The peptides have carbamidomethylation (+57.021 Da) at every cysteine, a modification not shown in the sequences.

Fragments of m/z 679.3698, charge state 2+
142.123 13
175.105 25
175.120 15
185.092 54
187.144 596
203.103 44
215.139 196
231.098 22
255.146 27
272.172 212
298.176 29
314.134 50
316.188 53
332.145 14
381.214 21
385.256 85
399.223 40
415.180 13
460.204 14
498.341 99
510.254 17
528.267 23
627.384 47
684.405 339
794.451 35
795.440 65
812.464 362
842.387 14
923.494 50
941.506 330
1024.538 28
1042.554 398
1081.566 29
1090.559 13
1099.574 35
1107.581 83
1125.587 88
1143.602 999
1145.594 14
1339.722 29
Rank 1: TITTEQGELLPR
Certainty: very strong, 99%
Theoretical neutral mass: 1356.7249 Da
Error: +0.1 ppm
Share of listed intensity explained: 94%
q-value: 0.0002
Observed mass: 1356.725 Da
Peak annotations:
mz,ion
175.120,y1
272.172,y2
385.256,y3
498.341,y4
627.384,y5
684.405,y6
812.464,y7
941.506,y8
1042.554,y9
1143.602,y10
215.139,b2
316.188,b3
255.146,y2-NH3
794.451,y7-H2O
795.440,y7-NH3
923.494,y8-H2O
1024.538,y9-H2O
1125.587,y10-H2O
298.176,b3-H2O
399.223,b4-H2O
528.267,b5-H2O
842.387,b8-H2O
187.144,a2
185.092,TT-H2O internal
203.103,TT internal
231.098,TE internal
314.134,TTE-H2O internal
332.145,TTE internal
460.204,TTEQ internal

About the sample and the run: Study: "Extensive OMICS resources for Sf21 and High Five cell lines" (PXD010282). Organisms in this study: Spodoptera frugiperda and Trichoplusia ni. Sample details: strain: High Five; material: cells; extract: tryptic peptides, high pH reversed-phase prefractionated; method: MaxQuant Andromeda peak list, HCD FTMS. Digestion was done with trypsin. Fragment peaks have been charge-reduced to 1+ wherever their charge could be determined.